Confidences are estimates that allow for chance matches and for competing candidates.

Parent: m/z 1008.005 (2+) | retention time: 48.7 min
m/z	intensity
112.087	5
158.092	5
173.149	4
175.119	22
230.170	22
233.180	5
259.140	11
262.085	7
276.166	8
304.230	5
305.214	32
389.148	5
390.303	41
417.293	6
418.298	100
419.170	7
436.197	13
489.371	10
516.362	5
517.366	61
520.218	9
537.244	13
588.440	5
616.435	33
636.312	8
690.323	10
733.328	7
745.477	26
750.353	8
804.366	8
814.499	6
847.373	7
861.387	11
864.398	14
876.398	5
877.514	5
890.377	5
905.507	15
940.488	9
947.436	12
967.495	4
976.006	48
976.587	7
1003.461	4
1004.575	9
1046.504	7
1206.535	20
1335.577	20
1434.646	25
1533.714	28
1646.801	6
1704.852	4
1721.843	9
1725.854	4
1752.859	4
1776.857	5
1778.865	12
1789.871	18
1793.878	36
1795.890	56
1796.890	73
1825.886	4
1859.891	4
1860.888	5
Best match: (tmtpro)-LVVEC(cam)VM(ox)NNVTC(cam)TR - 99%
Formula: C76[13C]7H144N22[15N]2O27S3; Explained intensity: 66%; From protein: Fatty acid-binding protein 5 (FABP5, Q01469); Protein positions: 116-129; Protein's organism: Homo sapiens; Observed mass: 2013.995 Da
Labelled peaks: 175.119: y1 | 276.166: y2 | 436.197: y3 | 537.244: y4 | 636.312: y5 | 750.353: y6 | 864.398: y7 | 418.298: b1 | 517.366: b2 | 616.435: b3 | 745.477: b4 | 905.507: b5 | 1004.575: b6 | 158.092: y1-NH3 | 259.140: y2-NH3 | 419.170: y3-NH3 | 520.218: y4-NH3 | 733.328: y6-NH3 | 847.373: y7-NH3 | 947.436: y8-CH4SO | 1046.504: y9-CH4SO | 1206.535: y10-CH4SO | 1335.577: y11-CH4SO | 1434.646: y12-CH4SO | 1533.714: y13-CH4SO | 1721.843: b12-H2O | 390.303: a1 | 489.371: a2 | 588.440: a3 | 877.514: a5 | 976.587: a6 | 976.006: precursor-CH4SO²⁺ | 262.085: M(ox)N internal | 389.148: VEC(cam) internal | 112.087: imm R-NH3 | 305.214: intact tag

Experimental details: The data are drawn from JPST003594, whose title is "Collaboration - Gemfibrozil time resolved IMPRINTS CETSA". The sample was prepared from Homo sapiens. Sample details: strain: PC3; fraction: 12. Enzyme used for proteolysis: trypsin. Acquired on Q Exactive with HCD.